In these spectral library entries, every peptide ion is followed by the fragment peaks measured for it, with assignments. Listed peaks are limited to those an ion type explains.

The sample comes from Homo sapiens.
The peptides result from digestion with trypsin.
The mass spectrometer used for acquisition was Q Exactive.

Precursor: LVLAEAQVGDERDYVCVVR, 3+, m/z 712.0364
BEGIN PEAKS
157.133:0.01 "int LA-CO";
175.119:0.07 "y1";
185.128:0.02 "int LA";
185.165:0.19 "a2";
213.159:0.17 "b2";
314.171:0.01 "int LAE";
326.242:0.03 "b3";
738.399:0.02 "y6";
769.379:0.02 "y13++";
821.408:0.01 "b15-NH3++";
1010.997:0.07 "y18++";
1138.566:0.20 "y9";
1310.620:0.06 "y11";
1409.684:0.10 "y12";
1608.775:0.29 "y14";
1737.816:0.37 "y15";
1808.858:0.51 "y16";
1921.942:1.00 "y17"
END PEAKS
Confidence: very high, 99%

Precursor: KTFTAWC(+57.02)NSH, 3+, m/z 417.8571
BEGIN PEAKS
156.077:0.29 "y1";
159.092:1.00 "immonium W";
225.098:0.08 "y2-H2O";
243.108:0.20 "y2";
320.161:0.07 "int FTA";
343.621:0.21 "y5-NH3++";
352.135:0.11 "y5++";
357.152:0.22 "y3";
478.270:0.10 "b4";
499.172:0.05 "y4-H2O";
500.156:0.25 "y4-NH3";
517.182:0.86 "y4";
531.296:0.41 "b5-H2O";
549.303:0.30 "b5";
703.261:0.25 "y5"
END PEAKS
Confidence: very high, 99%

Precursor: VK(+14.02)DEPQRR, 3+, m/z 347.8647
BEGIN PEAKS
175.118:0.12 "y1";
225.157:0.01 "b2-NH3";
242.185:0.01 "b2";
258.144:0.03 "int K(+14.02)D";
357.213:0.04 "b3";
387.185:0.02 "int K(+14.02)DE";
442.248:0.03 "y3-NH3";
463.246:0.01 "y7-NH3++";
486.254:0.04 "b4";
539.303:0.13 "y4-NH3";
556.329:0.38 "y4";
667.358:0.10 "y5-H2O";
685.372:0.26 "y5";
783.377:0.02 "y6-NH3";
800.398:0.29 "y6";
942.507:0.38 "y7";
1041.577:1.00 "parent"
END PEAKS
Confidence: high, 85%